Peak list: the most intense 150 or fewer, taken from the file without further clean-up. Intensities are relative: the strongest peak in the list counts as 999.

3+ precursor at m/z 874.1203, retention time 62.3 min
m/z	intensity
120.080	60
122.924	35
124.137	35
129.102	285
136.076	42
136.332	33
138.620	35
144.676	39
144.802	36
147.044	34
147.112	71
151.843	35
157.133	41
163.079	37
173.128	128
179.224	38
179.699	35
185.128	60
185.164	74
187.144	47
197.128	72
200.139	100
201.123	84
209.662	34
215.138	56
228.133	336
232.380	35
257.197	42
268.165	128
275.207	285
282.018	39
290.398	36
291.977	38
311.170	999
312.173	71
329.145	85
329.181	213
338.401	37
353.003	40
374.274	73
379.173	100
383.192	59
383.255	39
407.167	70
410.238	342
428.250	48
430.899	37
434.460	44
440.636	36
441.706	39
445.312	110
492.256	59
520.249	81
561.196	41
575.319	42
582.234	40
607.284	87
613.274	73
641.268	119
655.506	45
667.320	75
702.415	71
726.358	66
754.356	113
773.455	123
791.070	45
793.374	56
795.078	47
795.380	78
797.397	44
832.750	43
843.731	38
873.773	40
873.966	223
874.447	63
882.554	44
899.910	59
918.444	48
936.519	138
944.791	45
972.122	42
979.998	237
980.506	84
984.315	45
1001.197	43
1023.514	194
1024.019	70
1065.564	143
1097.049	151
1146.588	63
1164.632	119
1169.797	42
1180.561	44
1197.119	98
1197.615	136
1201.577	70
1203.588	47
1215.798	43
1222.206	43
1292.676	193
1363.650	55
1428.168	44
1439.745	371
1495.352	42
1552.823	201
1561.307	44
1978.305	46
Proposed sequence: (carb)-AITVFSPDGHLFQVEYAQEAVKK, probability 99%
Calculated mass: 2619.3333 Da | Backbone bonds with an ion: 17 of 22 | Order not fixed by the main ion series: A1-I2, P7-H10, Q18-E19
Fragment ions:
120.080	F immonium
129.102	y1-18
136.076	Y immonium
147.112	y1
173.128	internal TV-28
187.144	internal IT-28
197.128	internal IT-18
200.139	a2
201.123	internal TV
215.138	internal IT
228.133	b2
257.197	y2-18
275.207	y2
311.170	b3-18
312.173	b3-18 isotope
329.145	internal AQE
329.181	b3
374.274	y3
407.167	internal PDGH
410.238	b4-18
428.250	b4
445.312	y4
520.249	internal PDGHL
575.319	b5
667.320	internal PDGHLF
702.415	y6
773.455	y7
936.519	y8
979.998	y17^2+
980.506	y17^2+ isotope
1023.514	y18^2+
1024.019	y18^2+ isotope
1065.564	y9
1097.049	y19^2+
1146.588	y20^2+
1164.632	y10
1197.119	y21^2+
1197.615	y21^2+ isotope
1292.676	y11
1439.745	y12
1552.823	y13

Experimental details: The analysed material came from Homo sapiens. Conditions of this sample: clinical group: histologically normal; time: fetal; material: heart; extract: basic reversed-phase peptide fractionation; method: basic reversed-phase fractionation, LTQ Orbitrap Elite; fraction: 25. Proteins were proteolysed with trypsin. Peptide fragmentation: HCD.